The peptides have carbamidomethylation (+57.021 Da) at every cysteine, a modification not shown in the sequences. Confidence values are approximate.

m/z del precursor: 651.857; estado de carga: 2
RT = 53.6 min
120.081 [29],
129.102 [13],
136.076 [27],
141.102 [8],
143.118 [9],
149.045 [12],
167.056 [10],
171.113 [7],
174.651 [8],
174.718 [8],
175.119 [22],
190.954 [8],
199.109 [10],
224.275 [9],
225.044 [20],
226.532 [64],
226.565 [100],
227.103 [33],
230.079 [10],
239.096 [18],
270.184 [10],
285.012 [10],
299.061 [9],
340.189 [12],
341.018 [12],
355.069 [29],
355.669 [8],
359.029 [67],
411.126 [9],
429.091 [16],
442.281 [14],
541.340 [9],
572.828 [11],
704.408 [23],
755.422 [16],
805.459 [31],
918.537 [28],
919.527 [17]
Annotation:
175.119  y1+
442.281  y4+
541.340  y5+
704.408  y6+
805.459  y7+
918.537  y8+
572.828  y10++
340.189  int. PEI
136.076  imm Y
Potential peptides:
#1 GTPEITYVPAVR - confident
Molecular formula: C59H95N15O18; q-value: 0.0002; From protein: Cytochrome P450 (FOMPIDRAFT_62518, S8EXU4)

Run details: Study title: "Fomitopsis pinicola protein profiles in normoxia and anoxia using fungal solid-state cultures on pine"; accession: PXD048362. The biological source of the sample is Fomitopsis pinicola. The enzyme used for digestion was trypsin. Instrument of acquisition: Orbitrap Exploris 480.